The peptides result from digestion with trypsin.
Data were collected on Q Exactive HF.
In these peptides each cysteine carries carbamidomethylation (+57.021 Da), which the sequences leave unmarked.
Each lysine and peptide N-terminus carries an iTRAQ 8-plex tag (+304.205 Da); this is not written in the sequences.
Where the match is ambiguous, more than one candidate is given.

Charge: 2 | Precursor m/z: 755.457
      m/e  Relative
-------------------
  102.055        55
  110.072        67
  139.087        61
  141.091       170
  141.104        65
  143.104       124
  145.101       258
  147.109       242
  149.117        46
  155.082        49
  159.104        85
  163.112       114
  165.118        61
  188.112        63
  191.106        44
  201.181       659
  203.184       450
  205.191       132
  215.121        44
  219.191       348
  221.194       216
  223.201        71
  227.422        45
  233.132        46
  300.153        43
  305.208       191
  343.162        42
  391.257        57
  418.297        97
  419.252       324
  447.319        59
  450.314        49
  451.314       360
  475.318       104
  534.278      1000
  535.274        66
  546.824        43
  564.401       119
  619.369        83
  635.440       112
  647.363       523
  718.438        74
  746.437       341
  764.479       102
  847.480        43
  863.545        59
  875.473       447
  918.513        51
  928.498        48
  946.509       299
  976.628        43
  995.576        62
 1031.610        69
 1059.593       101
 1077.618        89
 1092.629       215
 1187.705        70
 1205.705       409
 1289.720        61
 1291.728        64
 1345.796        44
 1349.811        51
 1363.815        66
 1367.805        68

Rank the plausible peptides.
#1 NDLVEALK	secure

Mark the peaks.
451.314 is y1; 564.401 is y2; 635.440 is y3; 764.479 is y4; 863.545 is y5; 976.628 is y6; 419.252 is b1; 534.278 is b2; 647.363 is b3; 746.437 is b4; 875.473 is b5; 946.509 is b6; 1059.593 is b7; 928.498 is b6-H2O; 391.257 is a1; 619.369 is a3; 718.438 is a4; 847.480 is a5; 918.513 is a6; 300.153 is internal VEA; 102.055 is Imm-E; 305.208 is cleaved tag